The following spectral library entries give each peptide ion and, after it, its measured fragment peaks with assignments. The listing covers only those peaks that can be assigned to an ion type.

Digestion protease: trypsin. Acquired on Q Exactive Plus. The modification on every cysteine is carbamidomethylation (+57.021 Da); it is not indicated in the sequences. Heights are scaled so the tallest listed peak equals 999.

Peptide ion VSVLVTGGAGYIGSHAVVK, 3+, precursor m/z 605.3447
129.102,378 y1-H2O
130.086,213 y1-NH3
136.076,575 Y immonium
147.113,299 y1
159.113,402 a2
169.097,430 b2-H2O
185.165,489 int. VL-CO
187.108,635 b2
201.124,281 int. VT
213.160,495 int. VL
216.098,228 int. TGG
246.181,240 y2
268.165,999 b3-H2O
286.177,378 b3
300.192,312 int. SVL
371.264,156 a4
399.260,416 b4
579.819,225 y12++
608.326,401 y13++
658.852,944 y14++
697.399,905 y7
708.386,492 y15++
764.928,227 y16++
765.428,303 y16++ iso1
810.484,625 y8
973.547,189 y9
1030.569,588 y10
1215.651,357 y13
1316.695,352 y14
Confidence: 0.99

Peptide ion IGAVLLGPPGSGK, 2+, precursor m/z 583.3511
86.097,530 L/I immonium
129.102,102 y1-H2O
143.118,124 a2
147.113,135 y1
171.112,249 b2
204.134,132 y2
228.134,200 int. GAV
242.150,475 b3
313.223,299 a4
341.218,424 b4
426.306,149 a5
445.241,113 y5
454.300,279 b5
542.293,545 y6
581.301,86 y7-H2O
599.315,999 y7
712.400,579 y8
825.482,437 y9
Confidence: 0.99

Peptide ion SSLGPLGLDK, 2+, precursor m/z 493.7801
70.066,125 P immonium
84.081,55 K-NH3 immonium
86.097,999 L/I immonium
129.102,110 y1-H2O
130.086,34 y1-NH3
147.076,187 a2
147.113,78 y1
171.112,39 int. LG
173.128,84 int. SL-CO
175.071,166 b2
201.123,55 int. SL
262.139,64 y2
268.164,40 int. LGP
270.144,115 b3-H2O
321.694,142 y6++
350.205,29 y7++
406.745,37 y8++
432.244,112 y4
496.276,31 int. PLGLD
642.381,219 y6
699.402,558 y7
812.487,144 y8
Confidence: 0.99

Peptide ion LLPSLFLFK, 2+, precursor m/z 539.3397
84.081,139 K-NH3 immonium
86.097,999 L/I immonium
120.080,125 F immonium
129.102,220 y1-H2O
130.086,151 y1-NH3
147.112,208 y1
157.096,84 int. PS-CO
185.091,78 int. PS
199.180,707 a2
227.174,240 b2
261.158,62 int. LF
294.180,99 y2
298.174,46 int. LPS
408.225,45 int. FLF
417.248,79 y7-H2O++
426.254,948 y7++
445.243,78 int. PSLF
554.332,80 y4
558.323,77 int. PSLFL
667.420,129 y5
754.452,377 y6
851.500,560 y7
Confidence: 0.99